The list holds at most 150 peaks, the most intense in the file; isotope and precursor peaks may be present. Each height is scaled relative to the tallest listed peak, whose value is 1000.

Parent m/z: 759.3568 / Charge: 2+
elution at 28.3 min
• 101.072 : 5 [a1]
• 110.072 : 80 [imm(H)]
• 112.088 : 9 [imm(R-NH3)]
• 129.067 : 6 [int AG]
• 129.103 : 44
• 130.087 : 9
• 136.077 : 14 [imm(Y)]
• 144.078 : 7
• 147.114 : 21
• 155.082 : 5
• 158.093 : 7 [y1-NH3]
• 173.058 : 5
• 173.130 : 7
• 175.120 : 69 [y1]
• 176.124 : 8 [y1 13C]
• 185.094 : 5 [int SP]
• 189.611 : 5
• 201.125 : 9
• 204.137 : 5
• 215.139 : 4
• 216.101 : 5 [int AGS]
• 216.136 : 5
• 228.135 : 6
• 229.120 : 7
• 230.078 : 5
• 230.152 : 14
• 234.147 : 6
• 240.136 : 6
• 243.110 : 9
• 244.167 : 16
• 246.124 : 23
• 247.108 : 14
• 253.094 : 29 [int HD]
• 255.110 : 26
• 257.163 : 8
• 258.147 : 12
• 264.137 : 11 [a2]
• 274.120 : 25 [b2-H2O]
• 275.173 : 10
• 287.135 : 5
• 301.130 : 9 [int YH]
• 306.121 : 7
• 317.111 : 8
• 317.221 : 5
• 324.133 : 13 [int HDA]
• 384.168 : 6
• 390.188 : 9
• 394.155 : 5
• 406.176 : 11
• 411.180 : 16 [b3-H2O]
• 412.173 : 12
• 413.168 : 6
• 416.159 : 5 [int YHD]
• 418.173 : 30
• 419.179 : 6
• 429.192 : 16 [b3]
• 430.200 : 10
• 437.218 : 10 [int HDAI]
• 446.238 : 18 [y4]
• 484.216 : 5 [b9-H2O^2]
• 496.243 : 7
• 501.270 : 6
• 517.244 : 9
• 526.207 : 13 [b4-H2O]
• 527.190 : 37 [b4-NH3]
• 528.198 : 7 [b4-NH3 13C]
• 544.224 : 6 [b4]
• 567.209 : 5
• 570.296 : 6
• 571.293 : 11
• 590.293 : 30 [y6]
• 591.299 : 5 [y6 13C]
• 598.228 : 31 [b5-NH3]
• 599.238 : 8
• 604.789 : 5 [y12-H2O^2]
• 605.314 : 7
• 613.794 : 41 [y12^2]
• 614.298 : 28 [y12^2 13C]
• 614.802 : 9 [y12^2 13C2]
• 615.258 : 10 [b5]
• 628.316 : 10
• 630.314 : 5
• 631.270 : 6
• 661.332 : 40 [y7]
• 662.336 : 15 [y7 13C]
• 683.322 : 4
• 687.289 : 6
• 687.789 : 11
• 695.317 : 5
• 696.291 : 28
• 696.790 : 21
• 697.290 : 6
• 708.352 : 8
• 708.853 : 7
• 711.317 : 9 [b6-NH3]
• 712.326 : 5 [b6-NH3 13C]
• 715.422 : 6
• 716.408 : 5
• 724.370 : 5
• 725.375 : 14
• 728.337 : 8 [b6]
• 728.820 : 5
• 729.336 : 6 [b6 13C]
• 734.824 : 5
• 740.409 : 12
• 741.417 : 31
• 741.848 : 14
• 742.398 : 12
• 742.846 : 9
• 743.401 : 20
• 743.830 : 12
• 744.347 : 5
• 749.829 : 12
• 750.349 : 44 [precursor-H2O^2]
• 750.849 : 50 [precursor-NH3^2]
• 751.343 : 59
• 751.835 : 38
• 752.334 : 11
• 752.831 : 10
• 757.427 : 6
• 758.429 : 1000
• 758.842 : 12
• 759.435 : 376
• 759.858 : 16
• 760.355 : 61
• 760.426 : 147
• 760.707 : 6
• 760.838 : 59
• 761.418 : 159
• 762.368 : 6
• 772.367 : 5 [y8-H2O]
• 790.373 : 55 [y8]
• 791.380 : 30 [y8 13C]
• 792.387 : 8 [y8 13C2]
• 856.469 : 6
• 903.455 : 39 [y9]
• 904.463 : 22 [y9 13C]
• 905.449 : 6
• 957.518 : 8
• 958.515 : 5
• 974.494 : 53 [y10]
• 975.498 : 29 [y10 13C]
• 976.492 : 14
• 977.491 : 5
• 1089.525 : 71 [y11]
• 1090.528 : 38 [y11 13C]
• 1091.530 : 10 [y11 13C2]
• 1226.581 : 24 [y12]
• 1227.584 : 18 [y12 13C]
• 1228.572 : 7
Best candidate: QYHDAIEAGSPSSR
Match probability: 99%
Lower-ranked matches: none
Modified residues: none | Formula: C63H96N20O24 | Calculated mass: 1516.6906 Da | Bonds covered: 9 of 13 | Organism: Candida albicans | Stretches of unproven order: Q1-Y2, G9-S10, P11-S13

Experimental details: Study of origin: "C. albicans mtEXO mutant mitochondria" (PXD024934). Organism: Candida albicans. The sample: material: isolated mitochondria; extract: FASP trypsin digest. The proteins had been digested by trypsin. The spectra come from LTQ Orbitrap Elite, and fragmentation was by HCD.